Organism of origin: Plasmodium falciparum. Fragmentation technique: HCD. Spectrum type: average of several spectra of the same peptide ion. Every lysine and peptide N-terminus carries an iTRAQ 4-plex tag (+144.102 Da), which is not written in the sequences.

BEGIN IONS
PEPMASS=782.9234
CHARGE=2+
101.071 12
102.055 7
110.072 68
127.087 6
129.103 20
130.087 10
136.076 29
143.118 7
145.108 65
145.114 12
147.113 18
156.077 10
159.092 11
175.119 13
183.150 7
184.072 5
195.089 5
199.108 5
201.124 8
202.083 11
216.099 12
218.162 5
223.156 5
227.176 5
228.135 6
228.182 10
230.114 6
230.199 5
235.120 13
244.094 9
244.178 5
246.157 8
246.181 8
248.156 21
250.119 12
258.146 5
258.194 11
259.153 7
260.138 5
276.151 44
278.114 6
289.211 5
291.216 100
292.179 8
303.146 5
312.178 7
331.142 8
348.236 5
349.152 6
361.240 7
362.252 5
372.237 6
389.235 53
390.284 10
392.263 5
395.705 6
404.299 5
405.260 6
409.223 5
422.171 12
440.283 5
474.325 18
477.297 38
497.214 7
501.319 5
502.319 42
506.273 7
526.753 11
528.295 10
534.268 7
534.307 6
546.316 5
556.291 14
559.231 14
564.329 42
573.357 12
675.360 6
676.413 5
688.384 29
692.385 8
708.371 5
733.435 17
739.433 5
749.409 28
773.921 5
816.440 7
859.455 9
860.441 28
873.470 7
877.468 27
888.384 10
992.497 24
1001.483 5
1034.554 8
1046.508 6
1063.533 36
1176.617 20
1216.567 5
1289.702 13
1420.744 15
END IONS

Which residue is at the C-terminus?
Lysine, i.e. K.

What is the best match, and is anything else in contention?
MLLADQGQSWK
Confidence in the match: 0.99

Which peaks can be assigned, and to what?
{"101.071": "immonium Q", "145.108": "whole tag", "159.092": "immonium W", "216.099": "internal QS", "227.176": "internal LL", "244.094": "internal DQ", "248.156": "a1", "276.151": "b1", "291.216": "y1", "361.240": "a2", "389.235": "b2", "474.325": "a3", "477.297": "y2", "502.319": "b3", "546.316": "y3-H2O", "564.329": "y3", "573.357": "b4", "675.360": "y4-NH3", "688.384": "b5", "692.385": "y4", "749.409": "y5", "773.921": "prec-H2O++", "816.440": "b6", "859.455": "y6-H2O", "860.441": "y6-NH3", "873.470": "b7", "877.468": "y6", "992.497": "y7", "1046.508": "y8-NH3", "1063.533": "y8", "1176.617": "y9", "1289.702": "y10"}

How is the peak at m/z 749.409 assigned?
That peak, m/z 749.409, is y5: the last 5 residues (GQSWK), charge 1+.

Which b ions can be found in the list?
b1, b2, b3, b4, b5, b6 and b7.

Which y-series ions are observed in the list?
y1, y2, y3, y4, y5, y6, y7, y8, y9 and y10.